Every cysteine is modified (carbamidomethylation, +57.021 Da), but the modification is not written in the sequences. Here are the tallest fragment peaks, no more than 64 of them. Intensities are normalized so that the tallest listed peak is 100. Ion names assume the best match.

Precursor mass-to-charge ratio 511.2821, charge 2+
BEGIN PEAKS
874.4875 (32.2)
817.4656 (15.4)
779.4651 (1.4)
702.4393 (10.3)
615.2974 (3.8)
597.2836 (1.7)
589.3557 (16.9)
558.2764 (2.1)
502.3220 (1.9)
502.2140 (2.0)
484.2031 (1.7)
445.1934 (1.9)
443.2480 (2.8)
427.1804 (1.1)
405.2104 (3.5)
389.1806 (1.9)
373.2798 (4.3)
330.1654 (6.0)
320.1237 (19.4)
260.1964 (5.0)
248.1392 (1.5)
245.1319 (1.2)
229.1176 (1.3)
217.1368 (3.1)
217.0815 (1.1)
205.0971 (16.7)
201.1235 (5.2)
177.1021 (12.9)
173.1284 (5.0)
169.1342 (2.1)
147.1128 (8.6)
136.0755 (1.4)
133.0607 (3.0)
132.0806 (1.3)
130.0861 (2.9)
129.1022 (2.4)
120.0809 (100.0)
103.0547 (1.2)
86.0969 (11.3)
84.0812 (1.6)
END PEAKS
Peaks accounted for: 147.1128 [y1 +K], 260.1964 [y2 +I], 373.2798 [y3 +L], 502.3220 [y4 +E], 589.3557 [y5 +S], 702.4393 [y6 +I], 817.4656 [y7 +D], 874.4875 [y8 +G], 205.0971 [b2 +FG], 320.1237 [b3 +D], 129.1022 [y1-H2O], 130.0861 [y1-NH3], 177.1021 [a2], 173.1284 [int. IS-CO], 201.1235 [int. IS], 217.0815 [int. SE], 229.1176 [int. DI], 330.1654 [int. ISE], 443.2480 [int. ISEL], 445.1934 [int. DISE], 84.0812 [Imm-K-NH3], 86.0969 [Imm-L/I], 120.0809 [Imm-F]
First choice: FGDISELIK
Conf.: secure
PTMs: none
Molecular formula: C47H76N10O15
Theoretical neutral mass: 1020.5492 Da
Bonds covered: 8 of 8
Measured neutral mass: 1020.550 Da
Order not shown by the fragments: none

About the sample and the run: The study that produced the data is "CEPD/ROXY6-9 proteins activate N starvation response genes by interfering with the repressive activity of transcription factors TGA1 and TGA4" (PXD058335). The origin of the sample is Arabidopsis thaliana. Proximity labeling (TurboID) was used to identify proteins near the glutaredoxin-like protein ROXY9/CEPD in Arabidopsis roots, to understand how CEPDs activate nitrogen starvation response genes through TGA1/TGA4 transcription factors. Roots from UBQ10:HA2-TurboID-ROXY9 lines (cepd quadruple mutant background) and a UBQ10:HA2-TurboID control line, grown under full-nutrition or full-to-low nitrogen transfer regimes, were biotin-labeled in 4 independent experiments. Sample conditions: strain: Col-0; material: root; treatment: biotin 150 µM, 1 h; extract: streptavidin pull-down of biotinylated proteins. Protein digestion was performed with trypsin. MS used: Q Exactive HF. Charge deconvolution was applied to those fragments whose charge was readable.